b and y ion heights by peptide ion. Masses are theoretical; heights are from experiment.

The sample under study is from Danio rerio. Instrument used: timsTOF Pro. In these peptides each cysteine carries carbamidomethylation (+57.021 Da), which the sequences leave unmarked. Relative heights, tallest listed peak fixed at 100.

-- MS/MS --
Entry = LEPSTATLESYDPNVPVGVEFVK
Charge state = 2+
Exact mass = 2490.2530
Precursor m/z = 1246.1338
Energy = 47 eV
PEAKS
1307.600 <30> (b12+)
1299.694 <14> (y12+)
1192.573 <38> (b11+)
1184.667 <41> (y11+)
1029.510 <16> (b10+)
973.572 <38> (y9+)
942.478 <59> (b9+)
874.503 <38> (y8+)
813.435 <32> (b8+)
777.451 <41> (y7+)
700.351 <71> (b7+)
678.382 <68> (y6+)
621.361 <35> (y5+)
599.304 <49> (b6+)
528.266 <73> (b5+)
522.292 <43> (y4+)
427.219 <100> (b4+)
393.250 <84> (y3+)
246.181 <17> (y2+)

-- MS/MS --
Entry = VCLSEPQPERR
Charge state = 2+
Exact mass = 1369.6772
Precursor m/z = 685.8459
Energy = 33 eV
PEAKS
1271.616 <40> (y10+)
1196.573 <38> (b10+)
1111.585 <19> (y9+)
998.501 <92> (y8+)
911.469 <17> (y7+)
911.429 <83> (b8+)
814.376 <19> (b7+)
782.427 <42> (y6+)
686.318 <17> (b6+)
685.374 <72> (y5+)
589.265 <81> (b5+)
557.315 <55> (y4+)
460.222 <40> (b4+)
373.190 <43> (b3+)
331.220 <100> (y2+)
260.106 <43> (b2+)

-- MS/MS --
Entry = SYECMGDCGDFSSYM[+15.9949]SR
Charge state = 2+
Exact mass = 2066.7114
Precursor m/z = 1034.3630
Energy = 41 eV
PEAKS
1397.510 <22> (y12+)
1340.488 <18> (y11+)
1322.412 <8> (b11+)
1225.461 <17> (y10+)
1175.344 <9> (b10+)
1065.431 <10> (y9+)
1003.295 <32> (b8+)
893.382 <33> (y7+)
843.265 <35> (b7+)
746.314 <39> (y6+)
728.238 <22> (b6+)
671.216 <30> (b5+)
659.282 <23> (y5+)
572.250 <70> (y4+)
540.176 <62> (b4+)
409.186 <100> (y3+)
380.145 <53> (b3+)
262.151 <18> (y2+)
251.103 <43> (b2+)

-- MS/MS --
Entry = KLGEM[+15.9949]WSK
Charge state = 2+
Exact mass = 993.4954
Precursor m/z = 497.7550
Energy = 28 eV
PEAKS
866.408 <31> (y7+)
848.397 <20> (b7+)
761.365 <25> (b6+)
753.324 <63> (y6+)
696.302 <22> (y5+)
575.286 <16> (b5+)
567.260 <20> (y4+)
428.250 <17> (b4+)
420.224 <22> (y3+)
299.208 <32> (b3+)
234.145 <100> (y2+)